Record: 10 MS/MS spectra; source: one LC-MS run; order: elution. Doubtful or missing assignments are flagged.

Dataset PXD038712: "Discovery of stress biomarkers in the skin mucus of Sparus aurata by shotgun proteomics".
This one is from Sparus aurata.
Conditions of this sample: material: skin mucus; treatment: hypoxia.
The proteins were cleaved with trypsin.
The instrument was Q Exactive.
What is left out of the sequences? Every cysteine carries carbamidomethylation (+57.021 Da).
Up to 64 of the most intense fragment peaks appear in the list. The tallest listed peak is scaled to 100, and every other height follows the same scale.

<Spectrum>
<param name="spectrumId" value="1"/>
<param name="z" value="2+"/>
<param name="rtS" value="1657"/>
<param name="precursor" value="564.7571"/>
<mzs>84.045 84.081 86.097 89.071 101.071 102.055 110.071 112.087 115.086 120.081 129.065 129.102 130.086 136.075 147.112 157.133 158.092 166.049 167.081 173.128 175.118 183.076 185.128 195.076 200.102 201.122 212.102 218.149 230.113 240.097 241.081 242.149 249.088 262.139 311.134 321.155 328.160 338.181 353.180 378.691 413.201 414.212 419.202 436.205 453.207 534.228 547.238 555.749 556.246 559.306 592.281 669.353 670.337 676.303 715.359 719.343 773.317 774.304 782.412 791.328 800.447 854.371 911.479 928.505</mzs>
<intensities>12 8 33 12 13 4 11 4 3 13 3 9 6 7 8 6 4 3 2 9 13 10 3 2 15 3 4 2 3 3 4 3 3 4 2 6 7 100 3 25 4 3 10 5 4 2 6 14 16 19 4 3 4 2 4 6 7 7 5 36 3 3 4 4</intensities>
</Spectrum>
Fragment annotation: 84.05 E-H2O immonium, 101.07 a1, 102.06 E immonium, 112.09 R-NH3 immonium, 120.08 F immonium, 136.08 Y immonium, 158.09 y1-NH3, 175.12 y1, 230.11 a2, 240.10 b2-H2O, 241.08 b2-NH3, 321.16 y2-NH3, 338.18 y2, 378.69 y5^2, 419.20 int DFR, 436.21 y6^2, 453.21 y3, 534.23 int DFRD, 555.75 parent-H2O^2, 556.25 parent-NH3^2, 592.28 y4-NH3, 676.30 b5, 773.32 b6-H2O, 774.30 b6-NH3, 791.33 b6, 854.37 y6-NH3
Peptide call: QEDFRDYR
Estimated probability: 99%
Alternative assignments: none found
Mass error: +0.1 ppm
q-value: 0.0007
Taxon: Sparus aurata

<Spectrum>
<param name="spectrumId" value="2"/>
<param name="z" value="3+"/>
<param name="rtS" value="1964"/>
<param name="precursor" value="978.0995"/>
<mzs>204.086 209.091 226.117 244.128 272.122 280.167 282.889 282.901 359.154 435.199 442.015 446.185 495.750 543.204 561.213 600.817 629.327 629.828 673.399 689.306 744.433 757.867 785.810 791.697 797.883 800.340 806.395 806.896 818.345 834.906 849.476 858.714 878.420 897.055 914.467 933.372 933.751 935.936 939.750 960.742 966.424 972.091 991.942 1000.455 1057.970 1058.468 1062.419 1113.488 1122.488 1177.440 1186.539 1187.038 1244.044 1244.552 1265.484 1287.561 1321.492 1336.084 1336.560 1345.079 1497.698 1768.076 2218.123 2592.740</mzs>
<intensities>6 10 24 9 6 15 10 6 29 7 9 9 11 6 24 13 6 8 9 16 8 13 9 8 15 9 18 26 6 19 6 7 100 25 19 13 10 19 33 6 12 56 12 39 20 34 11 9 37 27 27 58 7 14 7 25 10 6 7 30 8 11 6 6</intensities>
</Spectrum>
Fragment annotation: none made
Peptide call: unknown

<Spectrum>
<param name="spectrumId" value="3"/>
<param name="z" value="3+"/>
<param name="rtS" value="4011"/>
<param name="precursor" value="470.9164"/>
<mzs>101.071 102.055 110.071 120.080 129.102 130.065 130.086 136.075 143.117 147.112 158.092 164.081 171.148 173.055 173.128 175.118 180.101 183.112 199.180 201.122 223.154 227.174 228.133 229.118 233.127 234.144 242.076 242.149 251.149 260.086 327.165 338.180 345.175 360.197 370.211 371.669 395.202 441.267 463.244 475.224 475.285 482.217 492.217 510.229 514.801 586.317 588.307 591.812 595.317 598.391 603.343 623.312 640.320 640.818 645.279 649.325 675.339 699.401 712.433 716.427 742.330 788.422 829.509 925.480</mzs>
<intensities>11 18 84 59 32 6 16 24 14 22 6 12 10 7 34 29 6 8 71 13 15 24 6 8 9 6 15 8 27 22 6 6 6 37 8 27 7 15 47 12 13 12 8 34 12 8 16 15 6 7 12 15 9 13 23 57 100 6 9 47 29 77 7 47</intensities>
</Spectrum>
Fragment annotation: none made
Peptide call: unidentified

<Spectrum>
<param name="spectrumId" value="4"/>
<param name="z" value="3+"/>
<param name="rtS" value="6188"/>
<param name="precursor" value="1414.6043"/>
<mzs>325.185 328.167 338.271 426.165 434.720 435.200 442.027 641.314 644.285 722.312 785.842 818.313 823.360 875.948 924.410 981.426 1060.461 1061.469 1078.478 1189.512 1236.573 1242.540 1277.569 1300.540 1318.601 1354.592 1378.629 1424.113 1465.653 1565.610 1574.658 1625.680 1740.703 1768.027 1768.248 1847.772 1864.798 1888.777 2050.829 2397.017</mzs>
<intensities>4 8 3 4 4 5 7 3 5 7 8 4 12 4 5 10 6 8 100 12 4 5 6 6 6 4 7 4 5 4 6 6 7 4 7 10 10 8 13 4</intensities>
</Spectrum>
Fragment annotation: 328.17 int PMV, 426.17 int YFD, 435.20 y3, 722.31 y6, 823.36 y7, 924.41 y8, 981.43 y9, 1060.46 y10-H2O, 1061.47 y10-H2O 13C, 1078.48 y10, 1189.51 y21^2, 1242.54 b24-H2O^2, 1277.57 y12, 1300.54 b25-NH3^2, 1318.60 b14, 1378.63 y13, 1465.65 y14, 1625.68 y15, 1740.70 y16, 1847.77 b19-NH3, 1864.80 b19, 2050.83 y18
Peptide call: QGALSCSGGTKPSSPSCMAPMVYFDCSTAQPGTTGTECQK
Estimated probability: 90%
Alternative assignments: none found
Mass error: -0.6 ppm
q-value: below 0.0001
Taxon: Sparus aurata

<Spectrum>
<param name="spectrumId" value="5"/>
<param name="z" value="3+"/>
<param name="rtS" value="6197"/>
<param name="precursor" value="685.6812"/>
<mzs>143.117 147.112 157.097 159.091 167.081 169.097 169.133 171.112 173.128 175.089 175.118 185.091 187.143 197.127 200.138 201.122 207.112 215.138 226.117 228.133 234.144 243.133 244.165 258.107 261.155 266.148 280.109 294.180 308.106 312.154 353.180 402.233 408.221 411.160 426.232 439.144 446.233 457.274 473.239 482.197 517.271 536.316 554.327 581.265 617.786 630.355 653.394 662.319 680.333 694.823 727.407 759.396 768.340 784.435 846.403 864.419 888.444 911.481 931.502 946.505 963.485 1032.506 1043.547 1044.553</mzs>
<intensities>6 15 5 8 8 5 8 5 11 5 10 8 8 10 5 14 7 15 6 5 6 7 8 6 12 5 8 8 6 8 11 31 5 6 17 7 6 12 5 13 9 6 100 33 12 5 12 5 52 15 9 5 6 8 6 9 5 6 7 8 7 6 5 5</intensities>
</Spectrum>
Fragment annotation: none made
Peptide call: not identified

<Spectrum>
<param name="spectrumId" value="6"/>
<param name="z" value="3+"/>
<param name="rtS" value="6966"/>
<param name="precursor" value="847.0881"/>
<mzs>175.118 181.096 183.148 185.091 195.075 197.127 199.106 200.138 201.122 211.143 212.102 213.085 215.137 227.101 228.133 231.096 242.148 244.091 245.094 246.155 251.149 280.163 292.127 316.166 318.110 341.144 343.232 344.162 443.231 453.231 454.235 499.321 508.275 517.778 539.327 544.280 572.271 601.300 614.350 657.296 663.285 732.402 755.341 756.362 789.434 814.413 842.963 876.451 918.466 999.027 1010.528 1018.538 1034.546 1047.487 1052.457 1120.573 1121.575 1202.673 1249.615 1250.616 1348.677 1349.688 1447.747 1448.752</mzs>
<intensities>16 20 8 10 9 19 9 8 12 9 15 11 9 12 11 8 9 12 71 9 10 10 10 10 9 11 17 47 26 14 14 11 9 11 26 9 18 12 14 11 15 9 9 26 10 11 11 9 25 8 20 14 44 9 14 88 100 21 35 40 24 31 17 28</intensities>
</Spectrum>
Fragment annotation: none made
Peptide call: no reliable match

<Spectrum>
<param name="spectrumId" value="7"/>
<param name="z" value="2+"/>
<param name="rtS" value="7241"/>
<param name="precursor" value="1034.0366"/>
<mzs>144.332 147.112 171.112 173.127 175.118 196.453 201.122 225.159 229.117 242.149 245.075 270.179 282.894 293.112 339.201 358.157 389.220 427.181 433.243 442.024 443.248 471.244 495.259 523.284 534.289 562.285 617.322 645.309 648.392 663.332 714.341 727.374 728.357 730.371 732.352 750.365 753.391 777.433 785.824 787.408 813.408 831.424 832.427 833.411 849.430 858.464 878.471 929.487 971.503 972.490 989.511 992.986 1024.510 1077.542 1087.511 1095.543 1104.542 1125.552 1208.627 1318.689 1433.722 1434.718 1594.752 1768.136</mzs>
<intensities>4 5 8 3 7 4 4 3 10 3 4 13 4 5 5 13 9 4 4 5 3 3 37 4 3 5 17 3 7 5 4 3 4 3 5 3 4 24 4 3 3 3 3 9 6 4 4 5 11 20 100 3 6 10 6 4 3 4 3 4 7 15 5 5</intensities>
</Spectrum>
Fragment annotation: none made
Peptide call: unidentified

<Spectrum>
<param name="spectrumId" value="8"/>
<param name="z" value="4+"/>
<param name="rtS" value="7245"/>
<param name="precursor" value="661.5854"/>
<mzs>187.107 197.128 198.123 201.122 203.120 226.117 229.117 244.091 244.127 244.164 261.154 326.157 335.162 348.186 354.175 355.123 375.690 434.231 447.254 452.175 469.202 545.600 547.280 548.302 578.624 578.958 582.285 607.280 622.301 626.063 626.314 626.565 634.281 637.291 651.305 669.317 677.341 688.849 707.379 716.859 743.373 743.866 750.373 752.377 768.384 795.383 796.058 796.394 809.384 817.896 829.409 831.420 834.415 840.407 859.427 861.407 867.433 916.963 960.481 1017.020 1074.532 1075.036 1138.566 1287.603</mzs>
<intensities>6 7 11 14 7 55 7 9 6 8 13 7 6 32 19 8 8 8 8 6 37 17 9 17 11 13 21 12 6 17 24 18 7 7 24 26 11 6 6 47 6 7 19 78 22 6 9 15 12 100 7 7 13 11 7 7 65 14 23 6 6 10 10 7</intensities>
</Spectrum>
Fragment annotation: none made
Peptide call: unknown

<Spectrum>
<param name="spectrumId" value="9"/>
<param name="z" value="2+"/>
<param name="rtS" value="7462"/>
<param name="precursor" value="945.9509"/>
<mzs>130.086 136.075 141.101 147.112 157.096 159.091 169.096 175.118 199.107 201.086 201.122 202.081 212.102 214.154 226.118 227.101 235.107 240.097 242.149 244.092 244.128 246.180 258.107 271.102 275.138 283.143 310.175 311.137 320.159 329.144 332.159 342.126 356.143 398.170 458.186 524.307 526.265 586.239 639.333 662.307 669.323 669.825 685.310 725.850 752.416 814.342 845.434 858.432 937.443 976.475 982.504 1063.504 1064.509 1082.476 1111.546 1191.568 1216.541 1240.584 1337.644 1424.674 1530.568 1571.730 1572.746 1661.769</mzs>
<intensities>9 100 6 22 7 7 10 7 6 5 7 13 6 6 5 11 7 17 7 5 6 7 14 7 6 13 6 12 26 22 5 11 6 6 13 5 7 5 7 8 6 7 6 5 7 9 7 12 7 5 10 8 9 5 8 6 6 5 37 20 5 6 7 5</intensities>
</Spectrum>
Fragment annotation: none made
Peptide call: no reliable match

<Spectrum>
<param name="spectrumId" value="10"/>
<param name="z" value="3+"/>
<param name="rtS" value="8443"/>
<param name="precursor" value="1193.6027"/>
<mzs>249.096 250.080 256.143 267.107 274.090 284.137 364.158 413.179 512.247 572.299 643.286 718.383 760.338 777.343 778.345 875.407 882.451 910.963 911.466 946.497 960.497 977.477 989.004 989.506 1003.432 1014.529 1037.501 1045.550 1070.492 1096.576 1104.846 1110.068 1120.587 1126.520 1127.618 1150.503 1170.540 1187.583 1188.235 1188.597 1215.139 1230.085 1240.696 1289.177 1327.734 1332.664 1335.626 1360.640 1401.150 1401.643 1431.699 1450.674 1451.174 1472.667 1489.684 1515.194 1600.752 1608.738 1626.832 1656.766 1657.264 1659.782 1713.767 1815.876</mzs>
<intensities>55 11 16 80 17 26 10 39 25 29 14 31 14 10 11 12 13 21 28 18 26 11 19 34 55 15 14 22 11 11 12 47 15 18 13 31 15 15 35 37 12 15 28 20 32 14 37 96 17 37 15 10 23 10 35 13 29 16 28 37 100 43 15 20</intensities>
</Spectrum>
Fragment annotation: 718.38 b6, 777.34 y7, 882.45 b16^2, 910.96 b17^2, 911.47 b17^2 13C, 960.50 b18^2, 989.00 b19^2, 989.51 b19^2 13C, 1003.43 y9, 1014.53 b9, 1045.55 b20^2, 1110.07 b21^2, 1126.52 y21^2, 1127.62 b10, 1150.50 y10, 1187.58 parent-H2O^3, 1215.14 b23^2, 1240.70 b11, 1327.73 b12, 1360.64 y12, 1472.67 y13-NH3, 1489.68 y13, 1626.83 b15, 1659.78 y15, 1815.88 y17
Peptide call: GIYLRDPAQILSPSDHGVGIEPIFPENTGNSER
Estimated probability: 90%
Alternative assignments: none found
Mass error: +1.7 ppm
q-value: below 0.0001
Taxon: Sparus aurata